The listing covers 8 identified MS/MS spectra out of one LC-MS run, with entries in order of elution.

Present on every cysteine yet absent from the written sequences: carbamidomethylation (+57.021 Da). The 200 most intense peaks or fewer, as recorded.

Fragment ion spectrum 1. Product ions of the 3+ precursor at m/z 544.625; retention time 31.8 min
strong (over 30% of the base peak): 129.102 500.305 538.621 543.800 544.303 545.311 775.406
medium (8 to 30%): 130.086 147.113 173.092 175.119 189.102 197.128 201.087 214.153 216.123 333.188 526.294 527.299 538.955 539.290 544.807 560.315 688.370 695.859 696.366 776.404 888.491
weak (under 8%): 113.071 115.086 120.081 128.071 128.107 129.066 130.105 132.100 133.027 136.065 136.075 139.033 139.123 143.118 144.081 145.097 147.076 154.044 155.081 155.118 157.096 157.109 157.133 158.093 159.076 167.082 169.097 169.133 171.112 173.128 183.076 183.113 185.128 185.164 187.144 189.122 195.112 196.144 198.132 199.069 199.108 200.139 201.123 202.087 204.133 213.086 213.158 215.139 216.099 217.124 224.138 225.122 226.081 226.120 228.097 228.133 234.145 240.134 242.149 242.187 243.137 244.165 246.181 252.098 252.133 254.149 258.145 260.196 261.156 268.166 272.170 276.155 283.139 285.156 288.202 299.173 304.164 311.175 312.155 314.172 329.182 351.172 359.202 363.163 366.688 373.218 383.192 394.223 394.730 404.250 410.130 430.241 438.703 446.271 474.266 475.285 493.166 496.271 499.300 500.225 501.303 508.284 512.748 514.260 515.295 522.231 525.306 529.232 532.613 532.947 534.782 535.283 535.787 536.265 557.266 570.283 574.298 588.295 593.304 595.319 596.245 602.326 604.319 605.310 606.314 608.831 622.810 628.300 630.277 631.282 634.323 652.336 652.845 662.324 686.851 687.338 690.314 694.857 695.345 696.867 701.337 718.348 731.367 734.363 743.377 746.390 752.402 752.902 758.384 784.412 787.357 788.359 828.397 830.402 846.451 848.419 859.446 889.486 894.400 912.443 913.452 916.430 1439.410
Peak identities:
y1	147.113
y2	276.155
y3	404.250
y4	475.285
y10++	608.831
y11++	652.336
y12++	695.859
y13++	752.402
b2	242.149
b3	329.182
b13++	743.377
y1-H2O	129.102
y1-NH3	130.086
y2-H2O	258.145
y12-H2O++	686.851
y12-NH3++	687.338
b2-H2O	224.138
b2-NH3	225.122
b3-H2O	311.175
b3-NH3	312.155
b8-NH3	912.443
b10-H2O++	570.283
a2	214.153
prec-H2O+++	538.621
internal LRDE	514.260
y1-H2O M+1	130.105
prec-H2O+++ M+1	538.955
prec-H2O+++ M+2	539.290
y12++ M+1	696.366
y12++ M+2	696.867
y13++ M+1	752.902
b8-NH3 M+1	913.452
Proposed peptide: QISSLRDEVEAKEK (99%)
Matched intensity: 21% | Bonds covered: 8 of 13 | Source protein: Kinesin-1 heavy chain (Kif5b, Q61768)
Looks chimeric with: AELSQNISAR [z=2] - y1 175.119, b2 201.087, b3 314.172, y3 333.188, y4 446.271, y5 560.315, y6 688.370, y7 775.406, y8 888.491

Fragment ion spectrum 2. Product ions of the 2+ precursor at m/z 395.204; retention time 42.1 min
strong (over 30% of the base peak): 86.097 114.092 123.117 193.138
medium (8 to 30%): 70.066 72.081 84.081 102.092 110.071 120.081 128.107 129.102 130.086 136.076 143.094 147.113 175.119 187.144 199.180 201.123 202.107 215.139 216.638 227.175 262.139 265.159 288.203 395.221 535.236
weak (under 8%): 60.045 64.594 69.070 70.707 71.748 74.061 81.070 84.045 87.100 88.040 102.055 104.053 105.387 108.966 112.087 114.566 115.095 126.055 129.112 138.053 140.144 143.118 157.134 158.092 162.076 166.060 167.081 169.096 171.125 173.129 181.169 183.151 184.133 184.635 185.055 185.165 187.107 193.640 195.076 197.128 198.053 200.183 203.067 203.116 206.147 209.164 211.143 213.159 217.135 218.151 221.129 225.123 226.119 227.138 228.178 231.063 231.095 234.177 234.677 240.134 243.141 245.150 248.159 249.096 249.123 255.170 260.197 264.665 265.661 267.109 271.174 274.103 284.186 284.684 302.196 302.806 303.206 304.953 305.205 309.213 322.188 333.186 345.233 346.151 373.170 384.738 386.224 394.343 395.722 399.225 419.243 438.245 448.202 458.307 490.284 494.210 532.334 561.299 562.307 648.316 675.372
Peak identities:
y1	147.113
y2	262.139
y4	448.202
y5	535.236
y6	648.316
b2	255.170
b4	399.225
y1-H2O	129.102
y1-NH3	130.086
y3-H2O	373.170
a1	114.092
a2	227.175
internal SGE	274.103
imm. S	60.045
imm. V	72.081
imm. E-H2O	84.045
imm. K-NH3	84.081
imm. L/I	86.097
imm. D	88.040
imm. E	102.055
imm. L/I M+1	87.100
a1 M+1	115.095
a2 M+1	228.178
Proposed peptide: [+42.0106]-VLSGEDK (99%)
Matched intensity: 37% | Bonds covered: 6 of 6

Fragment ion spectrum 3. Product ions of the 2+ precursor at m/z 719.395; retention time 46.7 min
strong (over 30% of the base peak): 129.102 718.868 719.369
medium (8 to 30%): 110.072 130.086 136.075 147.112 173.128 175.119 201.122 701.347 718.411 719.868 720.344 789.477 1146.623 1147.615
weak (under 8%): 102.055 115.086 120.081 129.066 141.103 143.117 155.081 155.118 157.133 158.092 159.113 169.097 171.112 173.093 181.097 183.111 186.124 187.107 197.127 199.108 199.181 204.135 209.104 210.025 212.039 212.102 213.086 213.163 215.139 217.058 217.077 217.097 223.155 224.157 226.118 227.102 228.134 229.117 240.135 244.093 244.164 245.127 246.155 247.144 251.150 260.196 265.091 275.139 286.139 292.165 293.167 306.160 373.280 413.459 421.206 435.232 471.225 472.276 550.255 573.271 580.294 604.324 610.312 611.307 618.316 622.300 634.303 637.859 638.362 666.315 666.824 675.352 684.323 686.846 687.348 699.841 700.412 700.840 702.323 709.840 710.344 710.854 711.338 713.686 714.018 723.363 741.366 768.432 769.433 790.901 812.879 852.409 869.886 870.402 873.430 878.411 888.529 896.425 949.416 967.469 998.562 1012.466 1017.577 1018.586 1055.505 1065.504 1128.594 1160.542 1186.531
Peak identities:
y1	147.112
y2	260.196
y3	373.280
y7	789.477
y8	888.529
y9	1017.577
y10	1146.623
y11++	637.859
b2	292.165
b3	421.206
b4	550.255
b9	1065.504
y1-H2O	129.102
y1-NH3	130.086
y10-H2O	1128.594
b2-NH3	275.139
imm. E	102.055
imm. Y	136.075
b2 M+1	293.167
y11++ M+1	638.362
y9 M+1	1018.586
Proposed peptide: YKEEVSTVELIK (99%)
Matched intensity: 25% | Bonds covered: 8 of 11 | Source protein: E3 ubiquitin-protein ligase RNF213 (Rnf213, E9Q555)

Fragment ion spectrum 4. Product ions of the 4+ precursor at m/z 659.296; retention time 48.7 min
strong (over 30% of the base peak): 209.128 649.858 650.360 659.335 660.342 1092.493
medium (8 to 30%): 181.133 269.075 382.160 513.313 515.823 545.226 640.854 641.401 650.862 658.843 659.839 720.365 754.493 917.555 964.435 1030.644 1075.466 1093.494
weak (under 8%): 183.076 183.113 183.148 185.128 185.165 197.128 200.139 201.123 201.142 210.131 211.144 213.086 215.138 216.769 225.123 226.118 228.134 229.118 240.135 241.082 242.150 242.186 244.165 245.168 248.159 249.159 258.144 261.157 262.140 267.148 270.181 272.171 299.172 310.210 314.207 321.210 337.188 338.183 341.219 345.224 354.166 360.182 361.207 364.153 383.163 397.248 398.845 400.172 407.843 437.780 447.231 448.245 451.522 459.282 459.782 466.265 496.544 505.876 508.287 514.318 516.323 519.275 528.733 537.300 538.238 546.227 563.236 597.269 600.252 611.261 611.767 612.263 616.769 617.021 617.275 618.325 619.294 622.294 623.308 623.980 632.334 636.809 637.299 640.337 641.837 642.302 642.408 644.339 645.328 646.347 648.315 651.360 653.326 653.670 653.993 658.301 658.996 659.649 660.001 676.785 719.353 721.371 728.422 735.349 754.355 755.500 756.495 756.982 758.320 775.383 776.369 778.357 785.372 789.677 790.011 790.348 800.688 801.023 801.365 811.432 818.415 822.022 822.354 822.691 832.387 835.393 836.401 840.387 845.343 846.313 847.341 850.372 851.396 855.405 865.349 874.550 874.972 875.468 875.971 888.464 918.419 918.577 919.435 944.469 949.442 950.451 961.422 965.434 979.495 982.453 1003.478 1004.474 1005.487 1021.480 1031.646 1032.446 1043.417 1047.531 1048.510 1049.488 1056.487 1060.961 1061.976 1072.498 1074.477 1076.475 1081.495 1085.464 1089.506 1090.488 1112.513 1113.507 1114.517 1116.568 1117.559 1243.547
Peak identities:
y2	262.140
y3	361.207
y4	448.245
y5	519.275
y6	648.315
y7	735.349
y8	850.372
y9	949.442
y10	1112.513
y11	1243.547
y18++	1032.446
y19++	1060.961
y21+++	789.677
y22+++	822.022
y22++++	616.769
y22++++ M+1	617.021
y22++++ M+2	617.275
y21+++ M+1	790.011
y21+++ M+2	790.348
y22+++ M+1	822.354
y22+++ M+2	822.691
y9 M+1	950.451
y10 M+1	1113.507
y10 M+2	1114.517
Proposed peptide: GIPVM[+15.9949]GHSEGICHMYVDSEASVDK (85%); or none of these (15%)
Matched intensity: 6% | Bonds covered: 14 of 23 | Source protein: Delta-1-pyrroline-5-carboxylate synthase (Aldh18a1, Q9Z110)

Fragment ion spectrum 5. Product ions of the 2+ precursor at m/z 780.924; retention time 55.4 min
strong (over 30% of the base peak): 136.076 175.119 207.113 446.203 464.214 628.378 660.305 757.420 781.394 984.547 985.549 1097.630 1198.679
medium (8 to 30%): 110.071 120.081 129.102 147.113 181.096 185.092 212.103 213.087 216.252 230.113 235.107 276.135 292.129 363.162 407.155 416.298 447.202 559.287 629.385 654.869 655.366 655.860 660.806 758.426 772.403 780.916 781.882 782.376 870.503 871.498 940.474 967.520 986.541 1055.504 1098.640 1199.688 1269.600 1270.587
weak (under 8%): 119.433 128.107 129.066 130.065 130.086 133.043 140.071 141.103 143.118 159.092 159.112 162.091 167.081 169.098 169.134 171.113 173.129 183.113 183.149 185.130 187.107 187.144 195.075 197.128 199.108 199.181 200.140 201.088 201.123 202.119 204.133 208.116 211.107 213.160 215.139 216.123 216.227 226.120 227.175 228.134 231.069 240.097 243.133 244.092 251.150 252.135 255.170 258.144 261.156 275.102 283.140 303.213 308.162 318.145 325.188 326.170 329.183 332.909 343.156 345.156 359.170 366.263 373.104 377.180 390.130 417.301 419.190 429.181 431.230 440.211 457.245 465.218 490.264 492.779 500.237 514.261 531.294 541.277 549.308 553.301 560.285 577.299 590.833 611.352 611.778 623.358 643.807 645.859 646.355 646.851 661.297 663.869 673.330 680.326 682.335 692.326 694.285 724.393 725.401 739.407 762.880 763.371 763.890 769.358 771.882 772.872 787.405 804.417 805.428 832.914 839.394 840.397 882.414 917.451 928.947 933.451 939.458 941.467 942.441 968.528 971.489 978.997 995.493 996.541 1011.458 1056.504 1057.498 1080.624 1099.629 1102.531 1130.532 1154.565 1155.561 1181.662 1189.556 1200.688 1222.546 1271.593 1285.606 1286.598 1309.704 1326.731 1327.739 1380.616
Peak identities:
y1	175.119
y2	303.213
y3	416.298
y5	628.378
y6	757.420
y7	870.503
y8	984.547
y8++	492.779
y9	1097.630
y10	1198.679
y11	1326.731
y11++	663.869
b2	235.107
b3	363.162
b4	464.214
b5	577.299
b7	804.417
y5-NH3	611.352
y6-H2O	739.407
y8-NH3	967.520
y10-NH3	1181.662
y10-H2O++	590.833
y11-NH3	1309.704
y11-H2O++	654.869
b3-H2O	345.156
b4-H2O	446.203
b5-H2O	559.287
b6-H2O	673.330
b7-NH3	787.405
a2	207.113
prec-NH3++	772.403
internal PD-CO	185.092
internal TI-CO	187.144
internal TI-H2O	197.128
internal IN-CO	200.140
internal QT-CO	202.119
internal QT-H2O	212.103
internal PD	213.087
internal TI	215.139
internal IN	228.134
internal QT	230.113
internal IE	243.133
internal FQ	276.135
internal PDI	326.170
internal TIN	329.183
internal FQT-H2O	359.170
internal FQT	377.180
internal FQTI	490.264
imm. F	120.081
a2 M+1	208.116
y3 M+1	417.301
b4 M+1	465.218
y5 M+1	629.385
y11-H2O++ M+1	655.366
y6 M+1	758.426
y8-NH3 M+1	968.528
y8 M+1	985.549
y9 M+1	1098.640
y10 M+1	1199.688
y10 M+2	1200.688
y11 M+1	1327.739
Proposed peptide: SFQTINIEPDIKR (99%)
Matched intensity: 55% | Bonds covered: 10 of 12 | Source protein: Glutathione peroxidase 2 (Gpx2, Q9JHC0)

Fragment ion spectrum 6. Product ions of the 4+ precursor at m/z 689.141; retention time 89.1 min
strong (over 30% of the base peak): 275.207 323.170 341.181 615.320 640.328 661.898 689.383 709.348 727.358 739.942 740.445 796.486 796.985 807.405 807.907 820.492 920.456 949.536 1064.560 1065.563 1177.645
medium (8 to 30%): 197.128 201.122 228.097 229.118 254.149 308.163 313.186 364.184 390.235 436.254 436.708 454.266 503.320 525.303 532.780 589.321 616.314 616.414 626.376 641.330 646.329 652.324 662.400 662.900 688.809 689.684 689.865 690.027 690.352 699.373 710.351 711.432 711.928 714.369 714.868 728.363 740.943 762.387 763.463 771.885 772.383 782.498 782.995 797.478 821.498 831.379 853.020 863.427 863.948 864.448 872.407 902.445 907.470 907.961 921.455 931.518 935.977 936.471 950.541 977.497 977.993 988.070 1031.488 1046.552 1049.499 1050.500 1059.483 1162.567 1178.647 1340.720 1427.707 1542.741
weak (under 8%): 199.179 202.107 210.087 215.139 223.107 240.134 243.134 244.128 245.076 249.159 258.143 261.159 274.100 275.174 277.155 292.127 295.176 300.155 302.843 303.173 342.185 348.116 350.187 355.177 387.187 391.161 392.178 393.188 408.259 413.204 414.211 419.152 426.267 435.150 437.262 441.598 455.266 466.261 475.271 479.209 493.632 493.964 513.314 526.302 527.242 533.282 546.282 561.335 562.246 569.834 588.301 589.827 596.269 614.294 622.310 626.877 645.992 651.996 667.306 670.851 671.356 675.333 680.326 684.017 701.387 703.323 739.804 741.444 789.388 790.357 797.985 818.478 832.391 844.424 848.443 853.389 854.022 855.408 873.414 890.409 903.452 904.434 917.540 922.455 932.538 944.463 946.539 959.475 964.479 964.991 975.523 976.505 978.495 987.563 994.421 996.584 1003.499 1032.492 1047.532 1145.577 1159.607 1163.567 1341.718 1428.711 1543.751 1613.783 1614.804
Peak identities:
y3	303.173
y6	615.320
y6++	308.163
y7	762.387
y8	863.427
y9	920.456
y10	1049.499
y11	1162.567
b6	711.432
b11++	569.834
b12++	626.376
b13++	661.898
b13+++	441.598
b15++	739.942
b15+++	493.632
b16++	796.486
b17++	853.020
b18++	917.540
b20++	996.584
y9-H2O	902.445
y10-H2O	1031.488
y11-NH3	1145.577
b20-H2O++	987.563
b20-NH3++	988.070
internal TGV-H2O	240.134
internal TGV	258.143
internal LEG	300.155
b15+++ M+1	493.964
b12++ M+1	626.877
b13++ M+1	662.400
b13++ M+2	662.900
b15++ M+1	740.445
b15++ M+2	740.943
b15++ M+3	741.444
b16++ M+1	796.985
y9-H2O M+1	903.452
y9 M+1	921.455
y9 M+2	922.455
y10-H2O M+1	1032.492
y10 M+1	1050.500
y11 M+1	1163.567
Proposed peptide: RPLRSTGVALSIAVGLLEGTFPNTGAR (90%)
Matched intensity: 26% | Bonds covered: 12 of 26 | Source protein: Protein transport protein Sec23B (Sec23b, Q9D662)

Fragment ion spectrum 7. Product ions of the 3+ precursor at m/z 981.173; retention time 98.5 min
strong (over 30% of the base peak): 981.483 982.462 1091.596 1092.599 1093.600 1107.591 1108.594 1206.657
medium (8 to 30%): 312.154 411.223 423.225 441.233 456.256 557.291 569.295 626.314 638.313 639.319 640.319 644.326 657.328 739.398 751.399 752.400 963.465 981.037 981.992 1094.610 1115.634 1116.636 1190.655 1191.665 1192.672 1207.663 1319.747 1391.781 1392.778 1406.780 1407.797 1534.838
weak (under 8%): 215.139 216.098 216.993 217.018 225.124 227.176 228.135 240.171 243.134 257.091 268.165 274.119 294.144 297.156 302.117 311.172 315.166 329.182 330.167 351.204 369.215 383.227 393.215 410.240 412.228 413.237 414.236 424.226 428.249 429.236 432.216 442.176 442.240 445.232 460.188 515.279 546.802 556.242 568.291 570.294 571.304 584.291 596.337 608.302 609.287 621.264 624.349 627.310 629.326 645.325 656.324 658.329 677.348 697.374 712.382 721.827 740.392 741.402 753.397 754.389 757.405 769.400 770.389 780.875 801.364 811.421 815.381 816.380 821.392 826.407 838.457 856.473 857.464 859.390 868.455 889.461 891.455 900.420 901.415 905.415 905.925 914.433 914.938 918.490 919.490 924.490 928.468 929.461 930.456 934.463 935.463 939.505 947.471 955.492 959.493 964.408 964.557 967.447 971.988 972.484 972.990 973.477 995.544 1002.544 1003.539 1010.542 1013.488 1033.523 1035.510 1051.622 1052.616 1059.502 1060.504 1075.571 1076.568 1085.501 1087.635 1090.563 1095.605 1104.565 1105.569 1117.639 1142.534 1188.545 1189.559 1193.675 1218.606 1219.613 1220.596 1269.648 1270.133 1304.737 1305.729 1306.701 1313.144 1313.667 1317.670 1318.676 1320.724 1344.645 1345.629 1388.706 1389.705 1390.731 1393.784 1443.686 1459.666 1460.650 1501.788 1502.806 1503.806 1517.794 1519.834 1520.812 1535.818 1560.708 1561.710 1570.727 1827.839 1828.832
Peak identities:
y4	456.256
y7	815.381
y8	928.468
y9	1059.502
y10	1188.545
y11++	644.326
y12	1344.645
b7	889.461
b7++	445.232
b8	1002.544
b9	1115.634
y5-H2O	569.295
b5-H2O	629.326
b5-H2O++	315.166
b6-CH4SO	712.382
a9	1087.635
y5-H2O M+1	570.294
y7 M+1	816.380
b8 M+1	1003.539
y9 M+1	1060.504
b9 M+1	1116.636
b9 M+2	1117.639
Proposed peptide: RVPFM[+15.9949]ELIIPGITNGVEMLNNMPSPR (90%)
Matched intensity: 8% | Bonds covered: 10 of 25 | Source protein: Sulfotransferase 1 family member D1 (Sult1d1, Q3UZZ6)

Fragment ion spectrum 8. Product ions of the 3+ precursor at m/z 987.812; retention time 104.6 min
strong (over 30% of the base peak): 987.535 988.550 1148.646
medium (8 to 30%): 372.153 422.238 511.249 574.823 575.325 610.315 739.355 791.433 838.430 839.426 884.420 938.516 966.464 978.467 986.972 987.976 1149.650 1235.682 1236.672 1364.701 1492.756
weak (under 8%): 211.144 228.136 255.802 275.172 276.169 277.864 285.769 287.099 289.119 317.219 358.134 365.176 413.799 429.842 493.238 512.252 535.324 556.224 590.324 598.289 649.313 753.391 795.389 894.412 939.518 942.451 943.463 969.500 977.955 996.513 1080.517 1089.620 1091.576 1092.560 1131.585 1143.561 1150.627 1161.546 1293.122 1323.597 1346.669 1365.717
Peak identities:
y2	275.172
y3	422.238
y4	535.324
y6	791.433
y7	938.516
y9	1148.646
y9++	574.823
y10	1235.682
y11	1364.701
y13	1492.756
b3	372.153
b8	884.420
y14-H2O++	795.389
y17-NH3++	966.464
y19-NH3++	1080.517
internal PI	211.144
internal QV	228.136
internal NDG	287.099
internal QND	358.134
internal PPSTQ	511.249
internal PPSTQV	610.315
internal PPSTQ M+1	512.252
y9++ M+1	575.325
y7 M+1	939.518
y9 M+1	1149.650
Proposed peptide: [-17.0265]-QYPPSTQVEVQNDGAESPIFQQLFQK (90%)
Matched intensity: 39% | Bonds covered: 11 of 25 | Source protein: Villin-1 (Vil1, Q62468)

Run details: Organism of origin: Mus musculus. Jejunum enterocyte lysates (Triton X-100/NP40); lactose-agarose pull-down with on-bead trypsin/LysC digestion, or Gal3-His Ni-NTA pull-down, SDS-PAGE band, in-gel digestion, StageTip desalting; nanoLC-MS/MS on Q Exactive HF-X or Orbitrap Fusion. Recorded for this sample: strain: C57BL/6; material: jejunum enterocytes. Enzyme used for proteolysis: trypsin. Method used for fragmentation: HCD.